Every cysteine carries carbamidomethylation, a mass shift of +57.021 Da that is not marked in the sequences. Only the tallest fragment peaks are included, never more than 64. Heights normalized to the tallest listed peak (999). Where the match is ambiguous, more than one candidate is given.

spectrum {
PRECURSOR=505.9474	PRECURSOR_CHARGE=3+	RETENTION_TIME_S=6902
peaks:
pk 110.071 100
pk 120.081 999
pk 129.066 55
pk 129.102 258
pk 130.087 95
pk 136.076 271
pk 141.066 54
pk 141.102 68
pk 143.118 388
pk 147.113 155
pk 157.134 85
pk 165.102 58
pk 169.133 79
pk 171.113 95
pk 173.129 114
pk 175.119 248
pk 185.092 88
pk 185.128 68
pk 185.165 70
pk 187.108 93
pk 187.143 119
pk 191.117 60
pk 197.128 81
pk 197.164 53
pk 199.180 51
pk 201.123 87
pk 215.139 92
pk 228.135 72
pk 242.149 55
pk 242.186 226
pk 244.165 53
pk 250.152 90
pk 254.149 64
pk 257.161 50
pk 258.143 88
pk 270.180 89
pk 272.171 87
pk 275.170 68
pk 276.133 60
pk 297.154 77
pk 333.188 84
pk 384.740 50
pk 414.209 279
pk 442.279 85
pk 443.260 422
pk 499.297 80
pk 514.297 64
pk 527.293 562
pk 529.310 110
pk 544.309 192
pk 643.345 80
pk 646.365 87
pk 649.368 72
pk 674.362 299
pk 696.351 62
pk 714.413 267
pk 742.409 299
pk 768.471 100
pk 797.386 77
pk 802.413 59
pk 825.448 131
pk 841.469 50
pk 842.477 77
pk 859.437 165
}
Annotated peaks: 147.113 is y_1 +K | 275.170 is y_2 +Q | 443.260 is y_4 +PA | 544.309 is y_5 +T | 714.413 is y_7 +GL | 842.477 is y_8 +Q | 414.209 is b_3 +RQE | 527.293 is b_4 +I | 674.362 is b_5 +F | 802.413 is b_6 +Q | 859.437 is b_7 +G | 129.102 is y_1-H2O | 130.087 is y_1-NH3 | 257.161 is y_2-H2O | 258.143 is y_2-NH3 | 825.448 is y_8-NH3 | 499.297 is a_4 | 646.365 is a_5 | 143.118 is internal GL-CO | 171.113 is internal GL | 187.143 is internal LT-CO | 197.128 is internal LT-H2O | 215.139 is internal LT | 276.133 is internal FQ | 297.154 is internal PAQ | 120.081 is imm F
Top hit: RQEIFQGLTPAQK 99%
Modified residues: none; Molecular formula: C67H110N20O20; Monoisotopic mass: 1514.8205 Da; Error: -0.1 ppm; Matched intensity: 59%; Bond coverage: 9 of 12; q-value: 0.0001; Measured neutral mass: 1514.820 Da; Order taken from the database: R1-E3, P10-A11

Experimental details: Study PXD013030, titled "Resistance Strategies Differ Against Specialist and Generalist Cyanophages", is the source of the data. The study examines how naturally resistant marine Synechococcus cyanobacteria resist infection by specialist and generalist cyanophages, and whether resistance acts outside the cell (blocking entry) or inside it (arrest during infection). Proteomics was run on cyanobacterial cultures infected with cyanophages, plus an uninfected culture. Conditions of this sample: organism: Synechococcus; treatment: cyanophage infection. Proteolysis: trypsin. Instrument: Q Exactive; fragmentation: HCD.